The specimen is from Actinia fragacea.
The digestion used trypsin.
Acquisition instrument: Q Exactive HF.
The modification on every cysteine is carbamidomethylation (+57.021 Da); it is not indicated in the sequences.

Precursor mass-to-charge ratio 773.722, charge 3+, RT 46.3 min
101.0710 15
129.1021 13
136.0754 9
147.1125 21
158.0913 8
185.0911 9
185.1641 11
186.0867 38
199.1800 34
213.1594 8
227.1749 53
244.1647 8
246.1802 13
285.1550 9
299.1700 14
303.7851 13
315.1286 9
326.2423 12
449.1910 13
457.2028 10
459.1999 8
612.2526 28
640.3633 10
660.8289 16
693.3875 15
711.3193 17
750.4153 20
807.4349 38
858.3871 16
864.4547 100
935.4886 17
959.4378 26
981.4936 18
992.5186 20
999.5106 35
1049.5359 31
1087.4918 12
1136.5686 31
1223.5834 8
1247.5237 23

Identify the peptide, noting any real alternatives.
ILVGQEGSSNPTSGGAGGGGGSFVVK
Est. probability: 99%
Next best: none in contention

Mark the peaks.
864.4547,y_10
227.1749,b_2
807.4349,y_9
186.0867,int GQ
199.1800,a_2
1049.5359,y_13
1136.5686,y_14
147.1125,y_1
992.5186,y_12
750.4153,y_8
935.4886,y_11
693.3875,y_7
101.0710,imm Q
129.1021,y_1-18
246.1802,y_2
326.2423,b_3
185.1641,int LV-28
640.3633,b_6
315.1286,int GQE
285.1550,int VGQ
213.1594,int LV
158.0913,int GQ-28

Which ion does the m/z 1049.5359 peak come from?
m/z 1049.5359, ion y_13, the last 13 residues (GGAGGGGGSFVVK), charge 1+.

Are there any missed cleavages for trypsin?
The peptide contains none.

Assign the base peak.
At m/z 864.4547: y_10, corresponding to the last 10 residues (GGGGGSFVVK), charge 1+.

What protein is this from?
Uncharacterized protein LOC116295397 (LOC116295397, A0A6P8HUT3, Actinia tenebrosa), residues 340 to 365.